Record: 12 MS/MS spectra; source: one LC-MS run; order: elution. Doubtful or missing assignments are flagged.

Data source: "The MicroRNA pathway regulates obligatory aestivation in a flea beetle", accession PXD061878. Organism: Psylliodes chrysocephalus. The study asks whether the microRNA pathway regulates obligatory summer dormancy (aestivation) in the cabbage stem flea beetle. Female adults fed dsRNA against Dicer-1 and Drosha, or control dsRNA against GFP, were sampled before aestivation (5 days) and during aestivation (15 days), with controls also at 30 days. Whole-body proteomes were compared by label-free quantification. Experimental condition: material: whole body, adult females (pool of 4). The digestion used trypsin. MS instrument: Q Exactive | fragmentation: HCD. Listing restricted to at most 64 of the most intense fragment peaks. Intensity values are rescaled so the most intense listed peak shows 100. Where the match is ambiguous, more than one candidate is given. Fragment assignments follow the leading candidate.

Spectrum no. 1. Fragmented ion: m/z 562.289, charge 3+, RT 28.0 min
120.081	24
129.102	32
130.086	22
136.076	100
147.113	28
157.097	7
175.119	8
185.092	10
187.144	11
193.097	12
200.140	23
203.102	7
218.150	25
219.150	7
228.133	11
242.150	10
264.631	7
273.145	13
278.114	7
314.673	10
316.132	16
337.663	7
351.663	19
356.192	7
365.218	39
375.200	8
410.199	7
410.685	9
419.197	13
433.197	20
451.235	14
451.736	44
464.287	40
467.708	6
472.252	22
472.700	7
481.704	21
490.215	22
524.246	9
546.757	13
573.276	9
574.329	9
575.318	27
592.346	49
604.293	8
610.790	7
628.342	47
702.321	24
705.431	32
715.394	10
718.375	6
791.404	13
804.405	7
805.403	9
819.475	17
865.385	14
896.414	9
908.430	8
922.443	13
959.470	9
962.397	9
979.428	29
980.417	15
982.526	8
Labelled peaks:
147.113	y1 +K
218.150	y2 +A
365.218	y3 +F
464.287	y4 +V
592.346	y5 +Q
705.431	y6 +I
819.475	y7 +N
573.276	b5
702.321	b6 +E
351.663	b6++
865.385	b7 +Y
433.197	b7++
979.428	b8 +N
490.215	b8++
546.757	b9++ +I
610.790	b10++ +Q
129.102	y1-H2O
130.086	y1-NH3
200.140	y2-H2O
575.318	y5-NH3
962.397	b8-NH3
481.704	b8-NH3++
228.133	internal NI
242.150	internal IQ
278.114	internal YN
356.192	internal NIQ
375.200	internal QVF
120.081	imm F
136.076	imm Y
Best hit: KSHGYEYNIQVFAK selected as M+1, probability 99%
Chemical formula: C78H114N20O22
Monoisotopic mass: 1682.8417 Da
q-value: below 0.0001
Measured neutral mass: 1683.845 Da (M+1 peak)

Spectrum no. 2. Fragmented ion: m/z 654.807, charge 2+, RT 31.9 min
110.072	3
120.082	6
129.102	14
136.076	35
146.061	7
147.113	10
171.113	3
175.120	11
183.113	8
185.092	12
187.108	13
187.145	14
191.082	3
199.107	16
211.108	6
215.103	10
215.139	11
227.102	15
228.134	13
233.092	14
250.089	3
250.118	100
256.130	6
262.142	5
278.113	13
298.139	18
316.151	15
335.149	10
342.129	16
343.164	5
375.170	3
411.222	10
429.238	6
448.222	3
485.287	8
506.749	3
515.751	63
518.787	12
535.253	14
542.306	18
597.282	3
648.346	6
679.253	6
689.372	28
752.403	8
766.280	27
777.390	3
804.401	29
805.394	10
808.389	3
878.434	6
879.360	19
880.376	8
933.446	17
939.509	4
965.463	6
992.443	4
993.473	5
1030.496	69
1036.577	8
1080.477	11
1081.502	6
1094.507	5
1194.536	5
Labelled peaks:
147.113	y1 +K
262.142	y2 +D
448.222	y3 +W
535.253	y4 +S
648.346	y5 +I
777.390	y6 +E
878.434	y7 +T
965.463	y8 +S
1080.477	y9 +D
1194.536	y10 +N
228.134	b2 +LN
343.164	b3 +D
129.102	y1-H2O
211.108	b2-NH3
Best hit: LNDSTEISWDK selected as M+1, probability 90%
Chemical formula: C56H86N14O22
Monoisotopic mass: 1306.6041 Da
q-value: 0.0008
Measured neutral mass: 1307.599 Da (M+1 peak)

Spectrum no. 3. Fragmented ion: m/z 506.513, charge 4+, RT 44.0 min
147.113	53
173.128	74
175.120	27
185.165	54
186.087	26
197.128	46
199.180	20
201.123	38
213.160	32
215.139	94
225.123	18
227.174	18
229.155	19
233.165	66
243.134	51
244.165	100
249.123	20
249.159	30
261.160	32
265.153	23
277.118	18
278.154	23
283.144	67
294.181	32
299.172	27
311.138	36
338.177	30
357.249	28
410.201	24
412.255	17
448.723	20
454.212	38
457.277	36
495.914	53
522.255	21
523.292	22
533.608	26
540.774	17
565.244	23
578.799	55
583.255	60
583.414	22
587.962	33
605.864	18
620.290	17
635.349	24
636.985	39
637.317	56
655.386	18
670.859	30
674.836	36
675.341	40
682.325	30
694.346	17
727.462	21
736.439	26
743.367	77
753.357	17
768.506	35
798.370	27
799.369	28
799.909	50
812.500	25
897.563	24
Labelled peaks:
147.113	y1 +K
294.181	y2 +F
454.212	y3 +C[+57.0215]
583.255	y4 +E
682.325	y5 +V
753.357	y6 +A
674.836	y11++
743.367	y12++ +H
495.914	y12+++
799.909	y13++ +L
533.608	y13+++
587.962	y14+++ +Y
636.985	y15+++ +F
261.160	b2 +LF
578.799	b9++
670.859	b11++ +LA
565.244	y4-H2O
233.165	a2
637.317	y15+++ 13C
675.341	y11++ 13C
Best hit: LFYLHNRPDLAVEC[+57.0215]FK selected as M+1, probability 99%
Chemical formula: C94H140N24O24S
Monoisotopic mass: 2021.0193 Da
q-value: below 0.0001
Measured neutral mass: 2022.023 Da (M+1 peak)

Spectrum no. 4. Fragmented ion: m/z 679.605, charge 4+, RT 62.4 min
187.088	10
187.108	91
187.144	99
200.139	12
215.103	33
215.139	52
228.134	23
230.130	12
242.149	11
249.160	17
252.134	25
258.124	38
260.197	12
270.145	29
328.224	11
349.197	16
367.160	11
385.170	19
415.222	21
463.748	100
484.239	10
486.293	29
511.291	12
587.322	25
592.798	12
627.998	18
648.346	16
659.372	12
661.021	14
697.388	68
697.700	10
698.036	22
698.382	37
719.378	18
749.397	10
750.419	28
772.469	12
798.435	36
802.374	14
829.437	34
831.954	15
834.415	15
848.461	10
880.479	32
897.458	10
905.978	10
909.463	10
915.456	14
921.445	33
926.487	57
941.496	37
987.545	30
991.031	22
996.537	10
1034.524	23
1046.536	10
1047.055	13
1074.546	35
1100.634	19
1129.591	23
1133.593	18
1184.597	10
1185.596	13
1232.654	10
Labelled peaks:
260.197	y2 +IK
486.293	y4 +PE
697.388	y6 +PN
349.197	y6++
798.435	y7 +T
1074.546	y9 +FE
834.415	y22+++
215.139	b2 +TI
328.224	b3 +I
909.463	y8-H2O
1184.597	y10-H2O
592.798	y10-H2O++
187.144	a2
252.134	internal PAT-H2O
270.145	internal PAT
511.291	internal PATLQ
1185.596	y10-H2O 13C
Best hit: TIIAM[+15.9949]ENDKVPATLQFETPNPEIK, probability 40%
Measured neutral mass: 2714.391 Da

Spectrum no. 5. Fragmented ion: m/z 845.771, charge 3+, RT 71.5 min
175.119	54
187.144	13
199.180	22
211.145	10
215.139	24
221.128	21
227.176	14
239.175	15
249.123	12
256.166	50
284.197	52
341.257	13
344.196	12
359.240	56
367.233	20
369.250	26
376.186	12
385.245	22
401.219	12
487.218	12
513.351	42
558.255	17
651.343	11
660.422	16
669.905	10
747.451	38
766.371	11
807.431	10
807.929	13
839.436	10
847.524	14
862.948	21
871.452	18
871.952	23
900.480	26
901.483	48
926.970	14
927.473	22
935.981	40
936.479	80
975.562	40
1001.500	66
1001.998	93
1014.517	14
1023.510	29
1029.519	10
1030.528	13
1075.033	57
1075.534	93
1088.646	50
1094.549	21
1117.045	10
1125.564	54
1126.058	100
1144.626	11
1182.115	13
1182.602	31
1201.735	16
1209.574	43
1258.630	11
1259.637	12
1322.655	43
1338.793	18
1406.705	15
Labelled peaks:
175.119	y1 +R
513.351	y4 +PIK
660.422	y5 +F
747.451	y6 +S
975.562	y8 +EV
1088.646	y9 +I
1201.735	y10 +I
1338.793	y11 +H
669.905	y11++
807.431	y13++ +C[+57.0215]D
871.452	y14++ +Q
935.981	y15++ +E
1001.500	y16++ +M
1075.033	y17++ +F
1125.564	y18++ +T
1182.115	y19++ +L
284.197	b3 +GIL
385.245	b4 +T
862.948	y14-NH3++
926.970	y15-H2O++
927.473	y15-NH3++
1117.045	y18-NH3++
367.233	b4-H2O
839.436	prec-NH3+++
807.929	y13++ 13C
871.952	y14++ 13C
936.479	y15++ 13C
1001.998	y16++ 13C
1075.534	y17++ 13C
1126.058	y18++ 13C
Best hit: GILTFMEQC[+57.0215]DHIIEVSFPIKR selected as M+2, probability 99%
Chemical formula: C114H181N29O32S2
Monoisotopic mass: 2532.2869 Da
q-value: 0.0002
Measured neutral mass: 2534.291 Da (M+2 peak)

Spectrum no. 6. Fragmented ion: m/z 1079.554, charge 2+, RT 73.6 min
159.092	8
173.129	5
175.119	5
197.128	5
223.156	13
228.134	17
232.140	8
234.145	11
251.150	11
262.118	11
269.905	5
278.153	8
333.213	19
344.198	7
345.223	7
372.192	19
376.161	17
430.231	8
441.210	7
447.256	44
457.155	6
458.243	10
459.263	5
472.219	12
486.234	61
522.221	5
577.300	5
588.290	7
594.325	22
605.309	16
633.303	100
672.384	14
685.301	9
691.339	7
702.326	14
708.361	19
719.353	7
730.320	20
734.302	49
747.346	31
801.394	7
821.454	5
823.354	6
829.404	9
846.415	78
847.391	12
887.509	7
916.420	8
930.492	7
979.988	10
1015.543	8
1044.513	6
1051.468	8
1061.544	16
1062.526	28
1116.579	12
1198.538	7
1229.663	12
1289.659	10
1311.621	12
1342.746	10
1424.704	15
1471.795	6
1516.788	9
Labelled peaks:
234.145	y2 +SK
459.263	y4 +PQ
916.420	y16++
344.198	y3-H2O
Best hit: VILEAMDELEIAFSHPQSK selected as M+1, probability 40% or LNSM[+15.9949]QITEHVRKAAMAWR, probability 10%
Measured neutral mass: 2157.093 Da (M+1 peak)

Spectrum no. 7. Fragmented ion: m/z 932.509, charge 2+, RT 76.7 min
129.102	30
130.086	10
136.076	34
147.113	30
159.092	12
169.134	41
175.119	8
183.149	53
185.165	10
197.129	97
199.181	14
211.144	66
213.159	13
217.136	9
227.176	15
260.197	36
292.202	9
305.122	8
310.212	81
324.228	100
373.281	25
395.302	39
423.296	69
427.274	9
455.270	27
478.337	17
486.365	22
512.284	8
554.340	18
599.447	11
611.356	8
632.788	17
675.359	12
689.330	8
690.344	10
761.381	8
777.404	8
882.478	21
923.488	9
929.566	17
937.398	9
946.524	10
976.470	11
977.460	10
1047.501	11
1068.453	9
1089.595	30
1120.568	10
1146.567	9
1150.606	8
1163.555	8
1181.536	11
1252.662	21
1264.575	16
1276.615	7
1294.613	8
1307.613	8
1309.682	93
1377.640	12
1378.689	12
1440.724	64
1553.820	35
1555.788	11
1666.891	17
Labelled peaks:
147.113	y1 +K
260.197	y2 +L
373.281	y3 +L
486.365	y4 +L
599.447	y5 +L
929.566	y8 +SNE
1089.595	y9 +C[+57.0215]
1252.662	y10 +Y
1309.682	y11 +G
1440.724	y12 +M
1553.820	y13 +L
777.404	y13++
1666.891	y14 +I
882.478	y15++ +P
197.129	b2 +VP
310.212	b3 +I
423.296	b4 +L
554.340	b5 +M
611.356	b6 +G
1264.575	b11
129.102	y1-H2O
130.086	y1-NH3
292.202	b3-H2O
169.134	a2
395.302	a4
923.488	prec-NH3++
183.149	internal PI-CO
199.181	internal IL-CO
211.144	internal PI
227.176	internal IL
324.228	internal PIL
455.270	internal PILM
675.359	internal PILMGY
136.076	imm Y
Best hit: VPILMGYC[+57.0215]SNELLLLK selected as M+1, probability 99%
Chemical formula: C85H143N19O23S2
Monoisotopic mass: 1862.0046 Da
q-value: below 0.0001
Measured neutral mass: 1863.003 Da (M+1 peak)

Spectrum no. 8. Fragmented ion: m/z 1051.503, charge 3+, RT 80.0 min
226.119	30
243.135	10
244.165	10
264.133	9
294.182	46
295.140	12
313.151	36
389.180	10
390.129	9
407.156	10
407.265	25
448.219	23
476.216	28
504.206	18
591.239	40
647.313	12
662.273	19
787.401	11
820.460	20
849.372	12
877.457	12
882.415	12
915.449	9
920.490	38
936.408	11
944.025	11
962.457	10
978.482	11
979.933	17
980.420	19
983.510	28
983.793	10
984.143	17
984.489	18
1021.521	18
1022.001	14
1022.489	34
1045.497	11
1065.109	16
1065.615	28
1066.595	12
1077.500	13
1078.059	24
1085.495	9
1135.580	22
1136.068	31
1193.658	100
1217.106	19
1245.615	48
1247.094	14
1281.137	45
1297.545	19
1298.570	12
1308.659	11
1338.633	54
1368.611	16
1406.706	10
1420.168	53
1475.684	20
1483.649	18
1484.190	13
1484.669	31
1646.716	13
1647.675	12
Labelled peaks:
294.182	y2 +FK
407.265	y3 +I
820.460	y7
983.510	y8 +Y
1193.658	y10 +PI
1308.659	y11 +D
920.490	y15++
1021.521	y17++ +SD
1078.059	y18++ +I
1135.580	y19++ +D
1217.106	y20++ +Y
1245.615	y21++ +G
1281.137	y22++ +A
1338.633	y23++ +D
1420.168	y24++ +Y
1484.190	y25++ +Q
313.151	b3 +SPQ
476.216	b4 +Y
591.239	b5 +D
662.273	b6 +A
979.933	b17++
1475.684	y25-NH3++
295.140	b3-H2O
448.219	a4
1045.497	prec-NH3+++
226.119	internal PQ
243.135	internal LE
389.180	internal PQY
407.156	internal QYD
504.206	internal PQYD
Best hit: SPQYDAGYDISDFRDIDPIYGNLEIFK selected as M+1, probability 99%
Chemical formula: C144H207N33O47
Monoisotopic mass: 3150.4822 Da
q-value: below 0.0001
Measured neutral mass: 3151.487 Da (M+1 peak)

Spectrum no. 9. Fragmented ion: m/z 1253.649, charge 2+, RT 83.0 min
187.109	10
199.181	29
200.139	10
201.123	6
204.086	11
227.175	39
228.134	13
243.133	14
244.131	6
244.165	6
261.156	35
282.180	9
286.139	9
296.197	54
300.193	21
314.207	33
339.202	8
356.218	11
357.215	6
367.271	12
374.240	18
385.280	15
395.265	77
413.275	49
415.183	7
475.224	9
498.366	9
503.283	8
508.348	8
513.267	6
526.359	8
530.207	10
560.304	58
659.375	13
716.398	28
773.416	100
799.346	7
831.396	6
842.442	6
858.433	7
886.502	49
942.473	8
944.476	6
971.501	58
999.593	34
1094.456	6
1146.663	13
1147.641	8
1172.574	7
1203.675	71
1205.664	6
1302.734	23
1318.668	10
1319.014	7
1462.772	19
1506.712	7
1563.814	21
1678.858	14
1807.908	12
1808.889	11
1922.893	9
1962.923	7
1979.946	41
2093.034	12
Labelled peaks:
261.156	y2 +NK
374.240	y3 +I
503.283	y4 +E
560.304	y5 +G
659.375	y6 +V
716.398	y7 +G
773.416	y8 +G
886.502	y9 +L
999.593	y10 +L
1146.663	y11 +F
1203.675	y12 +G
1302.734	y13 +V
1462.772	y14 +C[+57.0215]
1563.814	y15 +T
1678.858	y16 +D
1807.908	y17 +E
1922.893	y18 +D
1979.946	y19 +G
2093.034	y20 +I
227.175	b2 +LI
314.207	b3 +S
413.275	b4 +V
526.359	b5 +I
942.473	b9
1506.712	b14
244.131	y2-NH3
357.215	y3-NH3
1962.923	y19-NH3
296.197	b3-H2O
395.265	b4-H2O
508.348	b5-H2O
199.181	a2
385.280	a4
498.366	a5
187.109	internal SV
200.139	internal IN-CO
201.123	internal IS
228.134	internal IN
243.133	internal EI
282.180	internal ISV-H2O
286.139	internal IGD
300.193	internal ISV
415.183	internal IGDE
Best hit: LISVIGDEDTC[+57.0215]VGFLLGGVGEINK selected as M+1, probability 99%
Chemical formula: C110H181N27O37S
Monoisotopic mass: 2504.2832 Da
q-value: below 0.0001
Measured neutral mass: 2505.283 Da (M+1 peak)

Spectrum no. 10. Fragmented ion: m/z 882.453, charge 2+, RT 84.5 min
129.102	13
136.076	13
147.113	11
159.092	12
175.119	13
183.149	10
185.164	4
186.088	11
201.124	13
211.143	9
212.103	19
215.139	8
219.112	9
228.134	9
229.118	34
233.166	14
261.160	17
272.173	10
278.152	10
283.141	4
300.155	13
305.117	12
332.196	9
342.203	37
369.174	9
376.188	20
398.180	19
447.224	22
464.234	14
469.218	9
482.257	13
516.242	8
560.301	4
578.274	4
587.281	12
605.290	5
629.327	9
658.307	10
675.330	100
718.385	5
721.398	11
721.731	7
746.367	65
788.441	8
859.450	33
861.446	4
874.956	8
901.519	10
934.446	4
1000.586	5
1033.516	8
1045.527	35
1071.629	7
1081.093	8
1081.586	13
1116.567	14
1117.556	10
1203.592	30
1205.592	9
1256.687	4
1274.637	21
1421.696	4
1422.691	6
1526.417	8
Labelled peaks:
147.113	y1 +K
278.152	y2 +M
464.234	y3 +W
578.274	y4 +N
675.330	y5 +P
746.367	y6 +A
859.450	y7 +I
1045.527	y8 +W
1116.567	y9 +A
1203.592	y10 +S
1274.637	y11 +A
1421.696	y12 +F
229.118	b2 +LD
342.203	b3 +L
560.301	b5 +FA
718.385	b7 +SA
129.102	y1-H2O
658.307	y5-NH3
629.327	b6-H2O
201.124	a2
212.103	internal PN
219.112	internal FA
233.166	internal LF-CO
261.160	internal LF
283.141	internal APN
332.196	internal LFA
376.188	internal DLF
398.180	internal PNW
447.224	internal DLFA
469.218	internal APNW
159.092	imm W
1422.691	y12 13C
Best hit: LDLFASAWIAPNWMK selected as M+1, probability 99%
Chemical formula: C85H123N19O20S
Monoisotopic mass: 1761.8912 Da
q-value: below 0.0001
Measured neutral mass: 1762.891 Da (M+1 peak)

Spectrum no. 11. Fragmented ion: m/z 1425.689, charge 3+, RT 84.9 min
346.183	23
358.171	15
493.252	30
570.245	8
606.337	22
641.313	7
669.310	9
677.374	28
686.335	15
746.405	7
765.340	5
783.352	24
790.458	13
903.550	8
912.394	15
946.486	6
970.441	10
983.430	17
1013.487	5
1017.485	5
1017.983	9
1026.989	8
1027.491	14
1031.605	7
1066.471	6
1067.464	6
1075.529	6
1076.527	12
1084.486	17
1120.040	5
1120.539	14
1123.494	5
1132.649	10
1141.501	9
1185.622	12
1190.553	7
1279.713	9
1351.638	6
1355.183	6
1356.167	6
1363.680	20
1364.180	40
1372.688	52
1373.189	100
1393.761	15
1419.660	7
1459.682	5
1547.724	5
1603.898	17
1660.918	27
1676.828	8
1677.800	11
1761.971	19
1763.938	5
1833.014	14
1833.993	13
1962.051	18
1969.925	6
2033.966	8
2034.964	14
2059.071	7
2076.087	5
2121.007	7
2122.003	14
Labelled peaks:
746.405	y6
946.486	y8 +AE
1075.529	y9 +E
1190.553	y10 +D
1547.724	y13 +EDL
2033.966	y17
1017.485	y17++
2121.007	y18 +S
358.171	b3 +KND
570.245	b5 +PD
1459.682	b13
970.441	b17++
1026.989	b18++ +I
1076.527	b19++ +V
1120.040	b20++ +S
765.340	y13-H2O++
2034.964	b18-H2O
1017.983	b18-H2O++
1027.491	b18++ 13C
1120.539	b20++ 13C
2122.003	y18 13C
Best hit: KNDPDKTGQVNFDGFFEIVSPFLEEDLDEAETQQELK selected as M+3, probability 90%
Chemical formula: C189H283N45O68
Monoisotopic mass: 4271.0070 Da
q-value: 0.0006
Measured neutral mass: 4274.045 Da (M+3 peak)

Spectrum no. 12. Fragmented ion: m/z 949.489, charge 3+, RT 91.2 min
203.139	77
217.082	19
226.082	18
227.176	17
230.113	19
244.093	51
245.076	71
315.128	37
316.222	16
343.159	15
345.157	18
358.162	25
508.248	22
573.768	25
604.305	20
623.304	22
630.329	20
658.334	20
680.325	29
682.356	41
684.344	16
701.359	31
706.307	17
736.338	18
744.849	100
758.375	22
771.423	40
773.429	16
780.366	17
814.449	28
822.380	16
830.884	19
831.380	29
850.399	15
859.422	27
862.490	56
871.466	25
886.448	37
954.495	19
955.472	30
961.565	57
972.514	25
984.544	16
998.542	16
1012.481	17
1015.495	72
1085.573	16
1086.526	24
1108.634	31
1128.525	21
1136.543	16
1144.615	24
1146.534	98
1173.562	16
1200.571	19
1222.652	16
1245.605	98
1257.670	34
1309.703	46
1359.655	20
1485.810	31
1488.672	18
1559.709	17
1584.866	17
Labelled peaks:
203.139	y2 +AL
316.222	y3 +L
658.334	b6
771.423	b7 +L
886.448	b8 +D
1015.495	b9 +E
508.248	b9++
1146.534	b10 +M
573.768	b10++
1245.605	b11 +V
623.304	b11++
1359.655	b12 +N
680.325	b12++
1488.672	b13 +E
744.849	b13++
1559.709	b14 +A
780.366	b14++
830.884	b15++ +T
1128.525	b10-H2O
736.338	b13-NH3++
822.380	b15-NH3++
850.399	b16-H2O++
955.472	b18-H2O++
1012.481	b19-H2O++
1086.526	b20-NH3++
1136.543	b21-H2O++
1200.571	b22-H2O++
217.082	internal SE
226.082	internal NE-H2O
227.176	internal LL
230.113	internal TQ
244.093	internal NE
245.076	internal DE
315.128	internal NEA
343.159	internal VNE
345.157	internal MVN
358.162	internal ELD
701.359	internal PINFTQ
831.380	b15++ 13C
Best hit: LASEKELDEMVNEATGPINFTQLLAL, probability 90%
Chemical formula: C125H204N30O43S
Monoisotopic mass: 2845.4419 Da
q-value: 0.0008
Measured neutral mass: 2845.445 Da
Cleavage: one end was not made by the enzyme